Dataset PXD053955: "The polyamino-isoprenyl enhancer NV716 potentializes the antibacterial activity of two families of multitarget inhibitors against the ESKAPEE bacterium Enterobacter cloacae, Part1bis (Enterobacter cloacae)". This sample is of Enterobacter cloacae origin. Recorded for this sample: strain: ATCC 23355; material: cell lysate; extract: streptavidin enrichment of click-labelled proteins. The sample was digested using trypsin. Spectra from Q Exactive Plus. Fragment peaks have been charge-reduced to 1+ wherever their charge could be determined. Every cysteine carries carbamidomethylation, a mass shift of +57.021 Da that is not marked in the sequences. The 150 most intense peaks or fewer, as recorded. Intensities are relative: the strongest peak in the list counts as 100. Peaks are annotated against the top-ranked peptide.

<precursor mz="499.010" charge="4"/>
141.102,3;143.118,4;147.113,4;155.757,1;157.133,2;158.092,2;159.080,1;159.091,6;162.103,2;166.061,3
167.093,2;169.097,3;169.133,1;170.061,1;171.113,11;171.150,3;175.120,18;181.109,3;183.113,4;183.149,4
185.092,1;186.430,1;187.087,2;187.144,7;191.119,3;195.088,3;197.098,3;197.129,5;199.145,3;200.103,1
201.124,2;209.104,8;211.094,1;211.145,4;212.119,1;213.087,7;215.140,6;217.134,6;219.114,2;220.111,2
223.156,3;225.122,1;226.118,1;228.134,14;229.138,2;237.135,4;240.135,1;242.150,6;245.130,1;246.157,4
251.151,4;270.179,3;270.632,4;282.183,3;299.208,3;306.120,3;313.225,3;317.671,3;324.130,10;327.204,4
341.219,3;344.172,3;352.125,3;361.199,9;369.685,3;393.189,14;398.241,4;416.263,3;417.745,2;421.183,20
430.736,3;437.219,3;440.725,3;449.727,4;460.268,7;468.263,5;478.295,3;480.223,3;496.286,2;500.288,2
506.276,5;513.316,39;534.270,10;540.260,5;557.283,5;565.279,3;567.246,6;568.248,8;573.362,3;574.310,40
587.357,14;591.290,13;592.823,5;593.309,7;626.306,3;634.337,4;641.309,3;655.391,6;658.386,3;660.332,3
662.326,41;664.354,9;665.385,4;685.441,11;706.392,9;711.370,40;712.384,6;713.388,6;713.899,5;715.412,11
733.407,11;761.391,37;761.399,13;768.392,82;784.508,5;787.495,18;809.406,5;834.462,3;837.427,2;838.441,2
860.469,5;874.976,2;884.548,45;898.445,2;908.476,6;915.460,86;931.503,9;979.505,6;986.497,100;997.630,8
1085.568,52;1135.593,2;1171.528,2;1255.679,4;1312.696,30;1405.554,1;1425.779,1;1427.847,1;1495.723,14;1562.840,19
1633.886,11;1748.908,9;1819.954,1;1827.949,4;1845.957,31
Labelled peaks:
  143.118 int(LG-CO)
  158.092 y1-NH3
  159.091 imm(W)
  167.093 int(GH-CO)
  171.113 int(LG)
  171.150 int(VV-CO)
  175.120 y1
  181.109 int(AH-CO)
  185.092 int(PD-CO)
  191.119 int(AF-CO)
  195.088 int(GH)
  199.145 int(VV)
  209.104 int(AH)
  213.087 int(PD)
  217.134 a2
  219.114 int(AF)
  223.156 int(HL-CO)
  228.134 int(GAV)
  229.138 int(GAV) iso1
  242.150 int(LGA)
  245.130 b2
  251.151 int(HL)
  324.130 int(DAH)
  327.204 int(GAVV)
  341.219 int(LGAV)
  344.172 y2-NH3
  361.199 y2
  369.685 b7²⁺
  421.183 int(PDAH)
  437.219 int(DAHL)
  449.727 y7-NH3²⁺
  460.268 y3
  534.270 int(PDAHL)
  540.260 a5
  557.283 y4-NH3
  568.248 b5
  574.310 y4
  591.290 int(PDAHLG)
  592.823 y10²⁺
  711.370 y5
  713.388 y13²⁺
  768.392 y6
  809.406 b8
  898.445 y7-NH3
  908.476 b9
  915.460 y7
  986.497 y8
  1085.568 y9
  1255.679 y11
  1312.696 y12
  1425.779 y13
  1562.840 y14
  1633.886 y15
  1748.908 y16
  1827.949 y17-H2O
  1845.957 y17
Interpretation: FPDAHLGAVVAFGHNVWR
Conf.: confident
Elemental formula: C94H133N27O22
Intensity explained: 59%
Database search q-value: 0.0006
Protein match: Dyp-type peroxidase (HWQ14_11595, A0A7H8UED5)
Position in protein: 48-65
Residues whose order the peaks leave open: none